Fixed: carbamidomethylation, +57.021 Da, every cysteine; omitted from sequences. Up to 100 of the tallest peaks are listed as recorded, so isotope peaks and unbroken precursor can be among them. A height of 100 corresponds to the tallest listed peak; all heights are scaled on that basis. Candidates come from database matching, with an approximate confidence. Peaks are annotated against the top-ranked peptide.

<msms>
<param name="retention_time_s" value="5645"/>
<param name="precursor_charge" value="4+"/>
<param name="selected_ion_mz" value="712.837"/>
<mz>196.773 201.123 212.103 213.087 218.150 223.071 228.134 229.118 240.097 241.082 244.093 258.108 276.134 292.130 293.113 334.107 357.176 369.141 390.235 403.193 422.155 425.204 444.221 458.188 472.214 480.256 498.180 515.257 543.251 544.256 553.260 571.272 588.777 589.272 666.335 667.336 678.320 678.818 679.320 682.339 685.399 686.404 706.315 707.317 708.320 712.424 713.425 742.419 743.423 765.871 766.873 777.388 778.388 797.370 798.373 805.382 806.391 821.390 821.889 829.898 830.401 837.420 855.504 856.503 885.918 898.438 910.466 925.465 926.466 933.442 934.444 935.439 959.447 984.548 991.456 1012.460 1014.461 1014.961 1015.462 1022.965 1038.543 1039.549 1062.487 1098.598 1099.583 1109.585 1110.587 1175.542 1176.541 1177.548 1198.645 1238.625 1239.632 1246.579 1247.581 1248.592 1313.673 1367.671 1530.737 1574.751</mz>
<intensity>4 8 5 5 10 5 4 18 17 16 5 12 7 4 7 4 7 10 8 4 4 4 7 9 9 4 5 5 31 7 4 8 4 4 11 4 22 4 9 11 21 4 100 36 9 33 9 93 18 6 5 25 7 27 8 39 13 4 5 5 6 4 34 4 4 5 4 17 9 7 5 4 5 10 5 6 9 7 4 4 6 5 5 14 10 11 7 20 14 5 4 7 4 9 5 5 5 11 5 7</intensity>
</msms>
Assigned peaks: {"480.256": "y4", "666.335": "y5", "797.370": "y6", "991.456": "y8", "1175.542": "y10", "1246.579": "y11", "1574.751": "y14", "837.420": "y15^2", "258.108": "b2", "240.097": "b2-H2O", "241.082": "b2-NH3", "667.336": "y5+i", "798.373": "y6+i", "1176.541": "y10+i", "1177.548": "y10+2i", "1247.581": "y11+i", "1248.592": "y11+2i"}
Interpretation: EQPAFQYSSHVSLQAPSGHMWGTFR
Posterior probability: 90%
Formula: C128H182N36O37S
Monoisotopic mass: 2847.3187 Da
Intensity explained: 16%
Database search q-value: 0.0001
Protein: Polymerase delta-interacting protein 2 (poldip2, A0A8P4GF68)
Position in protein: 320-344
Measured neutral mass: 2847.319 Da
Order taken from the database: E1-Q2, P3-H10, S12-Q14, P16-S17, G18-H19, G22-R25

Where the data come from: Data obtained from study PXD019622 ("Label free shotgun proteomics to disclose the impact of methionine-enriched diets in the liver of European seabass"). Sample source (organism): Dicentrarchus labrax. Sample details: material: liver; time: 85 days of feeding. Cleavage enzyme: trypsin. Recorded on Q Exactive.